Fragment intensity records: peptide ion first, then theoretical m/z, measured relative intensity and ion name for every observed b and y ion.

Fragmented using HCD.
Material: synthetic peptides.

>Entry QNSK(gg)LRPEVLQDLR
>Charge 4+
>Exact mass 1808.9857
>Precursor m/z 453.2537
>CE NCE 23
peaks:
175.119 <50> "y1"
202.119 <10> "y3^2"
243.109 <20> "b2"
266.148 <70> "y4^2"
288.203 <280> "y2"
322.690 <80> "y5^2"
356.525 <20> "b8^3"
389.547 <20> "b9^3"
403.230 <509> "y3"
421.236 <20> "b6^2"
427.242 <30> "b10^3"
469.928 <20> "b11^3"
523.302 <20> "y12^3"
531.289 <829> "y4"
534.283 <150> "b8^2"
561.316 <150> "y13^3"
563.322 <10> "y9^2"
583.817 <999> "b9^2"
619.864 <20> "y10^2"
640.359 <250> "b10^2"
644.373 <90> "y5"
704.389 <10> "b11^2"
841.464 <20> "b6"

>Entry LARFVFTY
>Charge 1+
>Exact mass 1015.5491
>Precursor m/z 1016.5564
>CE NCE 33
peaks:
185.128 <262> "b2"
341.230 <999> "b3"
488.298 <262> "b4"
587.366 <279> "b5"
734.435 <377> "b6"
835.482 <442> "b7"

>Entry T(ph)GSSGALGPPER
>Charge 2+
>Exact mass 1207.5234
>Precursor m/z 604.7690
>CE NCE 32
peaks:
175.119 <80> "y1"
239.043 <40> "b2"
326.075 <20> "b3"
401.214 <40> "y3"
498.267 <460> "y4"
555.289 <999> "y5"
668.373 <480> "y6"
739.410 <200> "y7"
796.431 <320> "y8"
883.463 <440> "y9"
970.495 <30> "y10"
1027.517 <50> "y11"

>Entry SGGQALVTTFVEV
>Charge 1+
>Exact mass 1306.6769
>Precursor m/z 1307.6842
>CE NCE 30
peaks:
330.141 <410> "b4"
401.178 <599> "b5"
514.262 <999> "b6"
613.330 <989> "b7"
714.378 <150> "b8"

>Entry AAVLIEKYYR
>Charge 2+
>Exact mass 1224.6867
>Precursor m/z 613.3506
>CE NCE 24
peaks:
143.081 <70> "b2"
175.119 <130> "y1"
242.150 <779> "b3"
355.234 <689> "b4"
436.237 <170> "y6^2"
468.318 <160> "b5"
492.779 <919> "y7^2"
501.246 <380> "y3"
542.313 <999> "y8^2"
577.832 <180> "y9^2"
629.341 <330> "y4"
758.383 <999> "y5"
871.467 <959> "y6"
984.551 <709> "y7"

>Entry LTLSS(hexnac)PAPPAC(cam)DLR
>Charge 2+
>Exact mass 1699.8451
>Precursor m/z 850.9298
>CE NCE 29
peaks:
215.139 <100> "b2"
288.203 <120> "y2"
328.223 <20> "b3"
414.705 <180> "y7^2"
415.255 <50> "b4"
450.224 <10> "y8^2"
498.750 <170> "y9^2"
563.261 <20> "y4"
828.403 <500> "y7"
899.440 <60> "y8"
996.493 <999> "y9"

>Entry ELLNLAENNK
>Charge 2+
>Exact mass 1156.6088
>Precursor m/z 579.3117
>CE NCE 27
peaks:
147.113 <70> "y1"
243.134 <549> "b2"
261.156 <70> "y2"
344.685 <20> "y6^2"
356.218 <80> "b3"
375.199 <180> "y3"
401.706 <30> "y7^2"
458.248 <120> "y8^2"
470.261 <90> "b4"
504.241 <350> "y4"
514.790 <20> "y9^2"
575.278 <999> "y5"
583.345 <60> "b5"
688.362 <480> "y6"
802.405 <819> "y7"
915.489 <549> "y8"

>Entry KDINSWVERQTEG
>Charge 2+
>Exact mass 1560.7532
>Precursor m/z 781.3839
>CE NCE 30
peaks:
244.129 <785> "b2"
306.130 <71> "y3"
357.213 <785> "b3"
471.256 <214> "b4"
558.288 <214> "b5"
564.793 <143> "b9^2"
590.289 <642> "y5"
628.823 <214> "b10^2"
679.347 <357> "b11^2"
719.332 <785> "y6"
743.868 <571> "b12^2"
744.367 <500> "b6"
818.400 <999> "y7"
843.436 <143> "b7"
972.479 <71> "b8"
1004.480 <856> "y8"
1091.512 <928> "y9"
1128.580 <71> "b9"
1205.555 <856> "y10"
1318.639 <285> "y11"
1433.666 <71> "y12"

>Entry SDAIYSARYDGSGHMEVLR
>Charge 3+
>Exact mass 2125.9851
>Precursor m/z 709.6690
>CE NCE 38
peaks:
175.119 <450> "y1"
203.066 <759> "b2"
274.103 <739> "b3"
288.203 <40> "y2"
387.187 <50> "b4"
387.271 <180> "y3"
392.710 <40> "y6^2"
421.221 <30> "y7^2"
493.248 <30> "y9^2"
516.314 <120> "y4"
647.354 <350> "y5"
710.344 <639> "y12^2"
745.862 <50> "y13^2"
789.378 <320> "y14^2"
841.435 <110> "y7"
870.910 <999> "y15^2"
927.452 <240> "y16^2"
928.467 <150> "y8"
962.970 <240> "y17^2"
985.488 <340> "y9"
1020.484 <40> "y18^2"
1100.515 <80> "y10"
1142.511 <50> "b10"
1263.579 <100> "y11"
1343.586 <40> "b13"